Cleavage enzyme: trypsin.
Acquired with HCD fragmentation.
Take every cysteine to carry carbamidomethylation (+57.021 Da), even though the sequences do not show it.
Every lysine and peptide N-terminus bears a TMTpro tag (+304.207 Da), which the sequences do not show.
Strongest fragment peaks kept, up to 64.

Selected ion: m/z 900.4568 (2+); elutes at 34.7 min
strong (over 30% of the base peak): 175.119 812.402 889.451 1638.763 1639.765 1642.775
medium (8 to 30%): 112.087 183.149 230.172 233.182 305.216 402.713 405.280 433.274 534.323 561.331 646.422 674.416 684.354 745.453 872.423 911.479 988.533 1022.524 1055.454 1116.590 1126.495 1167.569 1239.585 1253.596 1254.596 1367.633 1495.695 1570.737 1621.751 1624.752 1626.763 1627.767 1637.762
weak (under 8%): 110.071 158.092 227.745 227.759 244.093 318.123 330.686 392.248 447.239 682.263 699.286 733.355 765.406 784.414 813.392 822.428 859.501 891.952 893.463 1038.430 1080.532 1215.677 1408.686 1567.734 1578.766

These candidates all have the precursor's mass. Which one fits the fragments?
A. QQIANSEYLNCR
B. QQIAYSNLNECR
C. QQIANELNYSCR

C - QQIANELNYSCR.

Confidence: 0.99
Annotated peaks: imm R-NH3 112.09 | y1-NH3 158.09 | y1 175.12 | intact tag 305.22 | y2-NH3 318.12 | a1 405.28 | b1 433.27 | b2 561.33 | a3 646.42 | b3 674.42 | y5-NH3 682.26 | y5 699.29 | b4 745.45 | b5 859.50 | parent-NH3²⁺ 891.95 | b6 988.53 | y8-NH3 1038.43 | y8 1055.45 | y9 1126.50 | b8 1215.68 | y10 1239.59 | y11 1367.63